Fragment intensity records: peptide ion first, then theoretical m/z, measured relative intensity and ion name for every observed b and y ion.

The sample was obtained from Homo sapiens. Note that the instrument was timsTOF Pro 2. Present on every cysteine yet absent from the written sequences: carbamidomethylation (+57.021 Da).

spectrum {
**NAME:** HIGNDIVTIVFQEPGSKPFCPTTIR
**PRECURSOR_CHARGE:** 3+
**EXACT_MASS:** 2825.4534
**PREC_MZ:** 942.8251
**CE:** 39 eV
m/z, RelativeIntensity, ion
251.150, 2703, b2
389.251, 1327, y3
425.725, 5732, b8^2
482.267, 4028, b9^2
531.801, 4880, b10^2
537.242, 3364, b5
587.351, 4360, y5
603.819, 4124, y10^2
605.335, 6396, b11^2
650.326, 3413, b6
669.364, 2795, b12^2
680.856, 10000, y12^2
745.377, 2559, y13^2
747.382, 2512, y6
749.394, 2465, b7
809.406, 4028, y14^2
850.442, 2703, b8
932.475, 2559, y16^2
963.526, 2512, b9
991.503, 2133, y8
1039.541, 1943, y18^2
1040.547, 4788, b19^2
1062.594, 2654, b10
1089.075, 5024, y19^2
1119.598, 2559, y9
1145.617, 3176, y20^2
1203.130, 3745, y21^2
1206.630, 2180, y10
1209.663, 3032, b11
1219.612, 2749, b22^2
1288.662, 4314, y23^2
1326.678, 3127, b24^2
1345.205, 3696, y24^2
1360.704, 427, y12
1466.764, 1896, b13
}

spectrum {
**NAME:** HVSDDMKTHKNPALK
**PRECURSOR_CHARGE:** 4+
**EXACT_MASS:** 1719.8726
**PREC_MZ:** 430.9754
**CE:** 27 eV
m/z, RelativeIntensity, ion
237.135, 3025, b2
260.197, 2037, y2
324.167, 3828, b3
331.234, 4197, y3
428.287, 8521, y4
439.194, 4075, b4
542.330, 4382, y5
554.221, 10000, b5
590.282, 6172, b10^2
670.425, 1420, y6
685.261, 5063, b6
699.364, 2407, y12^2
742.880, 6851, y13^2
807.484, 4136, y7
813.356, 2654, b7
908.531, 1790, y8
}

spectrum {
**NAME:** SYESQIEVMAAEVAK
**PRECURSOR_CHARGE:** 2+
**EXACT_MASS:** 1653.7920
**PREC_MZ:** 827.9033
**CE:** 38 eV
m/z, RelativeIntensity, ion
251.103, 3391, b2
317.218, 3391, y3
380.145, 2988, b3
446.261, 3506, y4
467.177, 2069, b4
517.298, 2815, y5
588.335, 7642, y6
595.236, 4368, b5
708.320, 1609, b6
719.376, 5576, y7
818.444, 6094, y8
837.362, 2356, b7
936.431, 1897, b8
947.487, 10000, y9
1060.571, 5059, y10
1067.471, 1609, b9
1138.509, 2874, b10
1188.629, 2815, y11
1275.661, 2874, y12
1404.704, 2413, y13
1437.657, 3679, b13
}

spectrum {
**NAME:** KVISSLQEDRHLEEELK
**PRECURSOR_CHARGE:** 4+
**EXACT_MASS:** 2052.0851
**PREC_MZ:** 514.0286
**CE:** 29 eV
m/z, RelativeIntensity, ion
260.197, 2944, y2
341.255, 3171, b3
389.239, 679, y3
428.287, 2201, b4
449.237, 5986, y7^2
515.319, 7539, b5
518.282, 2427, y4
527.288, 2491, y8^2
578.820, 2654, b10^2
584.801, 4109, y9^2
628.403, 2460, b6
647.325, 4790, y5
647.349, 3787, b11^2
649.323, 5015, y10^2
703.891, 3140, b12^2
713.352, 10000, y11^2
756.461, 1003, b7
760.409, 2136, y6
768.412, 1909, b13^2
769.894, 4595, y12^2
813.410, 1974, y13^2
832.934, 3625, b14^2
856.926, 3074, y14^2
897.455, 1974, b15^2
897.468, 3689, y7
913.468, 2686, y15^2
1000.531, 1748, b9
1053.569, 2491, y8
1156.632, 1650, b10
1168.596, 1586, y9
1293.691, 1748, b11
1297.638, 1003, y10
1425.697, 1489, y11
}

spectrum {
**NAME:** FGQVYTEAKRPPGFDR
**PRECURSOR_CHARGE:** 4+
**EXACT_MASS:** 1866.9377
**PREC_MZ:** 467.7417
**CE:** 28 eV
m/z, RelativeIntensity, ion
432.224, 3660, b4
437.214, 3984, y3
522.291, 9512, y9^2
591.289, 4229, y5
637.336, 10000, y11^2
688.341, 4553, y6
718.868, 5449, y12^2
768.402, 4473, y13^2
}

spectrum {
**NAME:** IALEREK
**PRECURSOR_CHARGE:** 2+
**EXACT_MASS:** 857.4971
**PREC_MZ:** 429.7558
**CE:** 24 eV
m/z, RelativeIntensity, ion
298.213, 3333, b3
432.257, 3333, y3
561.299, 9736, y4
583.356, 2487, b5
674.383, 9683, y5
745.420, 10000, y6
}

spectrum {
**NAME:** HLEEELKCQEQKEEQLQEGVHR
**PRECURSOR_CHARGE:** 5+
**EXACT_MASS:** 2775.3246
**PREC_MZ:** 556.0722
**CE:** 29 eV
m/z, RelativeIntensity, ion
234.638, 888, y4^2
251.150, 1270, b2
312.178, 2488, y2
363.188, 571, y6^2
376.185, 888, b6^2
380.193, 2361, b3
411.246, 2690, y3
419.730, 1256, y7^2
440.232, 1168, b7^2
468.268, 4885, y4
509.235, 2043, b4
520.247, 1371, b8^2
584.277, 1091, b9^2
597.310, 10000, y5
612.802, 888, y10^2
638.278, 5049, b5
648.798, 1218, b10^2
676.849, 1180, y11^2
712.827, 2893, b11^2
725.369, 4861, y6
751.362, 3770, b6
776.875, 635, b12^2
805.400, 660, y13^2
838.453, 1929, y7
841.396, 914, b13^2
869.429, 1091, y14^2
879.457, 1637, b7
905.917, 736, b14^2
966.512, 254, y8
969.947, 533, b15^2
1013.492, 837, y16^2
1026.489, 1180, b16^2
1039.488, 1663, b8
1095.554, 241, y9
1167.546, 825, b9
1183.550, 609, b19^2
1224.597, 698, y10
1296.589, 343, b10
}